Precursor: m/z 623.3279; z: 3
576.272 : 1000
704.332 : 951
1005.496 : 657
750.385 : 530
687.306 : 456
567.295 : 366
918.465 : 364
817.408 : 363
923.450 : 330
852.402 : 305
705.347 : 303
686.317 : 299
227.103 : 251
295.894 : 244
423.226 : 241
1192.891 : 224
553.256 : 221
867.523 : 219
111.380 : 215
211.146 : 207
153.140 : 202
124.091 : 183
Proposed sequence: GHSLLGQGLSTLQSEQGR
Chance of being right: 90%
Not ruled out: none in contention
Theoretical neutral mass: 1866.9548 Da
Precursor error: +3.8 ppm
Bond coverage: 6 of 17
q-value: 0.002
Taxon: Rattus norvegicus
Assignments:
y5: 576.272
y6: 704.332
y7: 817.408
y8: 918.465
y9: 1005.496
b8: 750.385
y6-H2O: 686.317
y6-NH3: 687.306

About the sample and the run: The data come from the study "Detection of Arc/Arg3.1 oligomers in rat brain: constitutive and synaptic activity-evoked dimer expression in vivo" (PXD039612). Sample species: Rattus norvegicus. Enzyme used for proteolysis: trypsin. Instrument: Orbitrap Exploris 480, HCD.